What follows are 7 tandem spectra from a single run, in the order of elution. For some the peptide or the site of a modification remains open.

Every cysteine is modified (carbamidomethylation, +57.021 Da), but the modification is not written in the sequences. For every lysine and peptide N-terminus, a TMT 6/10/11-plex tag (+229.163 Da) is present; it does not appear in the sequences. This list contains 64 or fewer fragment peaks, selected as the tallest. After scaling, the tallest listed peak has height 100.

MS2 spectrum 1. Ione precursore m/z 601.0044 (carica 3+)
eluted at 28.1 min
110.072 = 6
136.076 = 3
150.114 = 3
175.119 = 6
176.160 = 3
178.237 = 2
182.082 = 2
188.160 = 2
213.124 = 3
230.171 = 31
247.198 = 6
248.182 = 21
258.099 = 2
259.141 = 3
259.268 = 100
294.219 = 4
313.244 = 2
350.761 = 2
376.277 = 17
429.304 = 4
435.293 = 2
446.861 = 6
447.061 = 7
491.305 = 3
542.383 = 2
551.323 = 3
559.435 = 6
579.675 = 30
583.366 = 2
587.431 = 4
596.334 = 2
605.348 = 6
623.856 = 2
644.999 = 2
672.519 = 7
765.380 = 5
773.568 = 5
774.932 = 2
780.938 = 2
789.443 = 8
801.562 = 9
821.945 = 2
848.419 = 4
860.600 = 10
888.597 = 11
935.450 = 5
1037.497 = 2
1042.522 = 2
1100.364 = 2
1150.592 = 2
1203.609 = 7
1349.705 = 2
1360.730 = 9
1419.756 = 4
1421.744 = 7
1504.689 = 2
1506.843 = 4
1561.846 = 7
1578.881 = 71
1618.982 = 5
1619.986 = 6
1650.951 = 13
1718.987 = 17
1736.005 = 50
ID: KLTSM[Oxidation]CNDK picked at isotope +1 (0.90)
Labelled peaks: 230.171 cleaved tag; 294.219 b1 2+; 350.761 b2 2+; 376.277 y1; 491.305 y2; 559.435 a1; 587.431 b1; 605.348 y3; 672.519 a2; 765.380 y4; 773.568 a3; 801.562 b3; 848.419 y5-CH4SO; 860.600 a4; 888.597 b4; 935.450 y6-CH4SO; 1360.730 b8-CH4SO

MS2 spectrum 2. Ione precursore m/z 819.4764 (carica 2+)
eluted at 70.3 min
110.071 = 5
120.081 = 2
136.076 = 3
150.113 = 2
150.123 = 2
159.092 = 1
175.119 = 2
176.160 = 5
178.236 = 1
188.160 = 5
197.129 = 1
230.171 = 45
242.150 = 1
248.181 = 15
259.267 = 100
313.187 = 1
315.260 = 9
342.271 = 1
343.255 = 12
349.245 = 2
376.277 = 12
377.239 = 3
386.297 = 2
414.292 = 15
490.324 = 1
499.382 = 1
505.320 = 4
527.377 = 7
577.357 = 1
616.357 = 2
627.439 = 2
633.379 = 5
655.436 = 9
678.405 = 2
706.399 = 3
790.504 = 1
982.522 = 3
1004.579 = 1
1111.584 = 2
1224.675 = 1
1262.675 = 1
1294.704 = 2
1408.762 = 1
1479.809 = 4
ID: IAIQYWQEK picked at isotope +1 (0.99)
Labelled peaks: 136.076 imm Y; 159.092 imm W; 230.171 cleaved tag; 313.187 internal-AIQ; 315.260 a1; 343.255 b1; 376.277 y1; 386.297 a2; 414.292 b2; 499.382 a3; 505.320 y2; 527.377 b3; 616.357 y3-NH3; 627.439 a4; 633.379 y3; 655.436 b4; 982.522 y5; 1004.579 b6; 1294.704 y8

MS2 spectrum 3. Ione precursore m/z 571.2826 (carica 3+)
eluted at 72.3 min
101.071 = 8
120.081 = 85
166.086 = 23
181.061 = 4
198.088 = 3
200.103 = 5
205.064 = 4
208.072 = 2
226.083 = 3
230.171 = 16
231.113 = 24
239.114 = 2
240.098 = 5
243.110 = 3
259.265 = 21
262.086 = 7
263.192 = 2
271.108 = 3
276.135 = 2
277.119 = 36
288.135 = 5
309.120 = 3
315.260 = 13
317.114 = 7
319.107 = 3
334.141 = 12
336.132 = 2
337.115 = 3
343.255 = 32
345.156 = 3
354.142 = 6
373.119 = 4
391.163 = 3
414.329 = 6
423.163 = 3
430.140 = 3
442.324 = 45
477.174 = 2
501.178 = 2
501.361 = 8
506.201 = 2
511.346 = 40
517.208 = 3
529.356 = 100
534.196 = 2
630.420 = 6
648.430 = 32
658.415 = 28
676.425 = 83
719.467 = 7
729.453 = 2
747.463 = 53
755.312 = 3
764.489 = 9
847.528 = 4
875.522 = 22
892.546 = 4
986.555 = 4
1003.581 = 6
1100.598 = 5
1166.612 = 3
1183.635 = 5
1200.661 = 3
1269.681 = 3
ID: LVSFAQQN[Ammonia-loss]M[Oxidation]GGGQF (0.55) / LVSFAQQNM[Oxidation]GGGQ[Ammonia-loss]F (0.05) / LVSFAQQ[Ammonia-loss]NM[Oxidation]GGGQF (0.05)
Labelled peaks (top candidate): 101.071 imm Q; 120.081 imm F; 166.086 y1; 198.088 internal-QN[Ammonia-loss]-CO; 200.103 internal-AQ; 205.064 internal-M[Oxidation]G; 226.083 internal-QN[Ammonia-loss]; 230.171 cleaved tag; 243.110 internal-GGQ; 262.086 internal-M[Oxidation]GG; 276.135 y2-H2O; 277.119 y2-NH3; 315.260 a1; 319.107 internal-M[Oxidation]GGG; 334.141 y3-NH3; 343.255 b1; 354.142 internal-QQN[Ammonia-loss]; 373.119 internal-QN[Ammonia-loss]M[Oxidation]; 391.163 y4-NH3; 414.329 a2; 430.140 internal-QN[Ammonia-loss]M[Oxidation]G; 442.324 b2; 501.178 internal-QQN[Ammonia-loss]M[Oxidation]; 501.361 a3; 511.346 b3-H2O; 529.356 b3; 648.430 a4; 658.415 b4-H2O; 676.425 b4; 719.467 a5; 729.453 b5-H2O; 747.463 b5; 847.528 a6; 875.522 b6; 986.555 b7-NH3; 1003.581 b7; 1100.598 b8; 1183.635 b9-CH4SO

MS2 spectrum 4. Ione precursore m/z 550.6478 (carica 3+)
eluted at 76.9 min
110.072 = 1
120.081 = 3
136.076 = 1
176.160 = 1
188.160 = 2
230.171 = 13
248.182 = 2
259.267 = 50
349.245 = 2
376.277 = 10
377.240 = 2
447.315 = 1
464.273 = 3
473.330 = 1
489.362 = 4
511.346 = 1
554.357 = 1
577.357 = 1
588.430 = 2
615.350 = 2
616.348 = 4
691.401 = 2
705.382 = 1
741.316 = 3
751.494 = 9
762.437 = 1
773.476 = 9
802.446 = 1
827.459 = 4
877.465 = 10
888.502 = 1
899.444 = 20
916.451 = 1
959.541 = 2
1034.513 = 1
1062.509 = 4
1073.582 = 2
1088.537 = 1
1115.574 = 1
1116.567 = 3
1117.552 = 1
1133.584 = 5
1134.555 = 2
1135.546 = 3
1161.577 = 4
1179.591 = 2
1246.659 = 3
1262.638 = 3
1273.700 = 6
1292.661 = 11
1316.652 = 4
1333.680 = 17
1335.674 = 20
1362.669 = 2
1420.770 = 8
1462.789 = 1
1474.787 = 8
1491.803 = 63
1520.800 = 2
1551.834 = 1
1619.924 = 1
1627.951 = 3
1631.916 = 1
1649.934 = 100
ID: FSINADYVIK with a sodium ion in place of a proton (+21.982 Da); the site is not settled (0.90)
Labelled peaks: 120.081 imm F; 136.076 imm Y; 230.171 cleaved tag; 349.245 a1; 376.277 y1; 377.240 b1; 464.273 b2; 489.362 y2; 577.357 b3; 588.430 y3; 691.401 b4; 751.494 y4; 762.437 b5; 888.502 y5; 899.444 b6; 959.541 y6; 1034.513 a7; 1062.509 b7; 1073.582 y7; 1133.584 a8; 1161.577 b8; 1273.700 y9; 1649.934 precursor

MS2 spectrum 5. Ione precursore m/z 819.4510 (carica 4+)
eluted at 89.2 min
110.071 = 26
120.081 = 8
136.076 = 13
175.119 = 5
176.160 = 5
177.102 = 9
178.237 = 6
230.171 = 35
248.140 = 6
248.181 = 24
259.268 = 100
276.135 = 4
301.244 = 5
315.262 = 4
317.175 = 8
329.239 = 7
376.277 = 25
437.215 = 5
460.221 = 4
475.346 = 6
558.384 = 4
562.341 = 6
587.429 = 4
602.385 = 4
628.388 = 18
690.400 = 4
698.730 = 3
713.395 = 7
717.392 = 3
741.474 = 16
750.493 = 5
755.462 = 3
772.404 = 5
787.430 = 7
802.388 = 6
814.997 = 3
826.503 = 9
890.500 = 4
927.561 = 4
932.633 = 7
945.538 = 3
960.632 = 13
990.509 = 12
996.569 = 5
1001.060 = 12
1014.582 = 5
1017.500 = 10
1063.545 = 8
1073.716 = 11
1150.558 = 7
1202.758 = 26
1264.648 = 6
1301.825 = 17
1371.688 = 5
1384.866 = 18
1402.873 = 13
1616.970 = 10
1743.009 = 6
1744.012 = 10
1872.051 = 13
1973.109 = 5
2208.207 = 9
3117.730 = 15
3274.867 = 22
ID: KYPLIEVTVDQASPFHCLNEVSIR picked at isotope +1 (0.98)
Labelled peaks: 110.071 imm H; 120.081 imm F; 136.076 imm Y; 175.119 y1; 230.171 cleaved tag; 587.429 b1; 717.392 y6; 750.493 b2; 932.633 a4; 960.632 b4; 990.509 y8; 1073.716 b5; 1202.758 b6; 1301.825 b7; 1371.688 y11; 1384.866 b8-H2O; 1402.873 b8; 1616.970 b10

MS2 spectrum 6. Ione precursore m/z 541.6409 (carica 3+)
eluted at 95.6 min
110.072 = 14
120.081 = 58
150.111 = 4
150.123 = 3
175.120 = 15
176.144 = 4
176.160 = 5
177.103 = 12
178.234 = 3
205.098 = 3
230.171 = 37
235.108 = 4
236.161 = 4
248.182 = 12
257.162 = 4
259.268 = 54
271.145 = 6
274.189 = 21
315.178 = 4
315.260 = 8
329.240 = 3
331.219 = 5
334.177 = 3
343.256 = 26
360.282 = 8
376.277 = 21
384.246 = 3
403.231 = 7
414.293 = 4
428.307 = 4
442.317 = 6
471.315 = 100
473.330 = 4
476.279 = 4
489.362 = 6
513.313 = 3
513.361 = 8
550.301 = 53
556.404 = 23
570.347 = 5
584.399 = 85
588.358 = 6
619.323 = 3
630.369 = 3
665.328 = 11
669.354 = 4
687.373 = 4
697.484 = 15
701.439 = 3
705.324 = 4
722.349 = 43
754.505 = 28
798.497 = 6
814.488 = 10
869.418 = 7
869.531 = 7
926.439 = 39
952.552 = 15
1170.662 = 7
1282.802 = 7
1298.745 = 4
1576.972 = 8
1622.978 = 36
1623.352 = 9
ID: IQLIGFGN[Deamidated]FEVR (0.99)
Labelled peaks: 120.081 imm F; 175.120 y1; 177.103 internal-GF-CO; 205.098 internal-GF; 230.171 cleaved tag; 257.162 y2-NH3; 274.189 y2; 315.260 a1; 343.256 b1; 403.231 y3; 471.315 b2; 550.301 y4; 556.404 a3; 584.399 b3; 665.328 y5; 697.484 b4; 705.324 y6-NH3; 722.349 y6; 754.505 b5; 869.418 y7; 926.439 y8

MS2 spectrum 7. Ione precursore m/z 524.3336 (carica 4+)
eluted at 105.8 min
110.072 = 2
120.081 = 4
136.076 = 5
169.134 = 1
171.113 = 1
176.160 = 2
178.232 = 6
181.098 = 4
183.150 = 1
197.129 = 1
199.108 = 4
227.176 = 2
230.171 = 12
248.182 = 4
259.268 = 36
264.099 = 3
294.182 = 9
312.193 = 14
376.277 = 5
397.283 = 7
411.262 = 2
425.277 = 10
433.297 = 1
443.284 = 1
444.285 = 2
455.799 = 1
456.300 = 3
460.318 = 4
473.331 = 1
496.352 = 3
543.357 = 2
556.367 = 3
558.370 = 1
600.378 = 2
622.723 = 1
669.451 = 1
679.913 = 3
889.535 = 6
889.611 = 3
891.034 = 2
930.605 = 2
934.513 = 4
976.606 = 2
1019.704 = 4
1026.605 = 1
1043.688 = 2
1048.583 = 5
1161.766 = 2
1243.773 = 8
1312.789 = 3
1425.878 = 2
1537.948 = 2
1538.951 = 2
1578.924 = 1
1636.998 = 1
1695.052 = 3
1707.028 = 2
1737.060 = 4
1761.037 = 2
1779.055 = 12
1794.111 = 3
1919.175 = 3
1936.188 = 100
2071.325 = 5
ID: AVGVLIEDVLTKK + a sodium ion in place of a proton (+21.982 Da) (site open) (0.40)
Labelled peaks: 230.171 cleaved tag; 376.277 y1; 556.367 b4; 669.451 b5; 1048.583 b8; 1312.789 y7; 1425.878 y8; 1538.951 y9; 1695.052 y11; 1794.111 y12

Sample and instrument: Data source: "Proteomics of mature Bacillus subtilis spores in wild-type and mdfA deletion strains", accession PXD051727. The sample comes from Bacillus subtilis PY79. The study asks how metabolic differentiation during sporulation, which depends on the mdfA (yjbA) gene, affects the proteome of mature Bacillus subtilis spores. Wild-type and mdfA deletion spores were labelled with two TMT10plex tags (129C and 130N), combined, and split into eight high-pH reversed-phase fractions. Sample conditions: strain: PY79; material: mature spores; extract: high pH reversed-phase peptide fraction; fraction: 6. Protein digestion was performed with trypsin. Run on Orbitrap Fusion.